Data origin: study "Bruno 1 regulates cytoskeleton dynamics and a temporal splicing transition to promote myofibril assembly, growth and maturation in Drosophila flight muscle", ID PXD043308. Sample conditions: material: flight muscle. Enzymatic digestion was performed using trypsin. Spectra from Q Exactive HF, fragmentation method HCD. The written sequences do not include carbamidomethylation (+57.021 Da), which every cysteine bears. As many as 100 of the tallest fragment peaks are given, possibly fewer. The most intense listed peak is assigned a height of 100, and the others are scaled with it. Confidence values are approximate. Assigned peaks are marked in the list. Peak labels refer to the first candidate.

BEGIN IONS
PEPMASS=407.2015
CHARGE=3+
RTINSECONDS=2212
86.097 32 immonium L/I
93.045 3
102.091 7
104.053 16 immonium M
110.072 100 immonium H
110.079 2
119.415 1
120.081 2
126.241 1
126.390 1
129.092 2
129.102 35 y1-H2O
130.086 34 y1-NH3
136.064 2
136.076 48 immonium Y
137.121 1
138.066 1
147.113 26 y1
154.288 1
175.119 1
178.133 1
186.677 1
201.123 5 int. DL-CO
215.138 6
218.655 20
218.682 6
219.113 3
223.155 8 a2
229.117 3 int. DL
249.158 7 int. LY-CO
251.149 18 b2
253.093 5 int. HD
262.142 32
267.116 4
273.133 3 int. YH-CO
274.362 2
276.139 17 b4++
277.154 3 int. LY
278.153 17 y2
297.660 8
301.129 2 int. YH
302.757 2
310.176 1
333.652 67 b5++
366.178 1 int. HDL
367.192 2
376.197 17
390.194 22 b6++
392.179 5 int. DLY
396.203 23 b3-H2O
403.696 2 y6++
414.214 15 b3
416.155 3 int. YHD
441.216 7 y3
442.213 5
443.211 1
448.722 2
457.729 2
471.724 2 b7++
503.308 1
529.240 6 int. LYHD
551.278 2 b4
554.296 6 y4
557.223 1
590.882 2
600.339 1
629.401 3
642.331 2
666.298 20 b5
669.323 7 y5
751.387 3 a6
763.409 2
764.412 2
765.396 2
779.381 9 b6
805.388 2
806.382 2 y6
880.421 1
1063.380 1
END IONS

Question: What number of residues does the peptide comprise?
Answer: It has 9 residues.

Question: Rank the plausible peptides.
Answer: HLYHDLYMK
Conf.: 99%
Next best: none close

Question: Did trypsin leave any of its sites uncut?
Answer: The peptide contains none.

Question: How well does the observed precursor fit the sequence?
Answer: A theoretical m/z of 407.2025 puts the error at -2.4 ppm.